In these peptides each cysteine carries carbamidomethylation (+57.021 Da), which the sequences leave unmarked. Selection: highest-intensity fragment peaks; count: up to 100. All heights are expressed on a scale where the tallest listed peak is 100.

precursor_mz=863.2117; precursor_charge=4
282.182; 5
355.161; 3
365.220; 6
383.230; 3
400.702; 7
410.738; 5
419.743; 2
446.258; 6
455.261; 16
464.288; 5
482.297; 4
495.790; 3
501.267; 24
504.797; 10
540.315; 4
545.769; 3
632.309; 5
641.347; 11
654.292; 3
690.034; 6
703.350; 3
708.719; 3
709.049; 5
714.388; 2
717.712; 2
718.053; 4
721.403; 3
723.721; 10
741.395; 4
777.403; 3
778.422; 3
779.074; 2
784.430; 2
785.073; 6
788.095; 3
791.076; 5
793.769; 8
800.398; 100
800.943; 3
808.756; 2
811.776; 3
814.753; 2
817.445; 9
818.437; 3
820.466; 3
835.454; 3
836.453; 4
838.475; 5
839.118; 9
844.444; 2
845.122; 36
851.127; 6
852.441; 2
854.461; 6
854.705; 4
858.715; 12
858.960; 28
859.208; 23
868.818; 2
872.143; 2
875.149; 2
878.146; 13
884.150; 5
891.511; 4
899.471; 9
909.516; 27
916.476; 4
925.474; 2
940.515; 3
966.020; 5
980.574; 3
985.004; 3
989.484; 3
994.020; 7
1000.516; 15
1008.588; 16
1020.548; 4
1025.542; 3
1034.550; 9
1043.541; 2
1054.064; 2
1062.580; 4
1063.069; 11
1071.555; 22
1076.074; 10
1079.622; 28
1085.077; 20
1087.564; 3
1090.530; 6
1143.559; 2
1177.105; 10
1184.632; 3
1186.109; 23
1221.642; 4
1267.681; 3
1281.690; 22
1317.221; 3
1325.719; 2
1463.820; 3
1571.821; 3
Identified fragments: {"y4": 501.267, "y5 +M": 632.309, "y6 +A": 703.350, "y7 +P": 800.398, "y7 2+": 400.702, "y8 +V": 899.471, "y9 +T": 1000.516, "y10 +A": 1071.555, "y11 +I": 1184.632, "y12 +P": 1281.690, "y12 2+": 641.347, "y18 2+": 925.474, "y20 2+ +VH": 1043.541, "y23 2+ +PTS": 1186.109, "y23 3+": 791.076, "y24 3+ +A": 814.753, "b8": 838.475, "b8 2+": 419.743, "b9 +A": 909.516, "b9 2+": 455.261, "b10 +V": 1008.588, "b10 2+": 504.797, "b11 +A": 1079.622, "b11 2+": 540.315, "b15": 1463.820, "b16 2+ +H": 800.943, "b20 2+": 966.020, "b21 2+ +H": 1034.550, "b21 3+": 690.034, "b22 2+ +T": 1085.077, "b22 3+": 723.721, "b24 3+ +PI": 793.769, "b25 3+ +A": 817.445, "b26 3+ +T": 851.127, "b27 2+ +V": 1325.719, "b27 3+": 884.150, "y18-H2O 2+": 916.476, "y19-H2O 2+": 985.004, "y23-H2O 2+": 1177.105, "b7-H2O": 721.403, "b8-H2O": 820.466, "b8-H2O 2+": 410.738, "b9-H2O": 891.511, "b9-H2O 2+": 446.258, "b10-H2O 2+": 495.790, "b17-H2O 2+": 835.454, "b21-H2O 2+": 1025.542, "b22-H2O 2+": 1076.074, "b26-NH3 2+": 1267.681, "precursor-H2O 4+": 858.715, "precursor-NH3 4+": 858.960, "int. PIA": 282.182, "int. PQE": 355.161, "int. TPIA": 383.230, "int. PIATV": 482.297, "int. PAMPQE": 654.292, "precursor-NH3 4+ iso1": 859.208}
ID: EPVRVSAVAVAPTSVHSSVGHTPIATVPAMPQEK [secure]
Mass error: +1.2 ppm
Bonds covered: 18 of 33
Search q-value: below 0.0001
Source protein: Ribosome-binding protein 1 (Rrbp1, Q99PL5)
Protein's organism: Mus musculus
Measured neutral mass: 3448.818 Da

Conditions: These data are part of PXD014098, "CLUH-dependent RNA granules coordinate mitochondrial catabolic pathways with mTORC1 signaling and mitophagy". The specimen is from Mus musculus. Experimental condition: material: primary hepatocytes; genotype: liver-specific Cluh knockout. Digestion protease: trypsin. For these measurements the instrument was Q Exactive and fragmentation was done by HCD.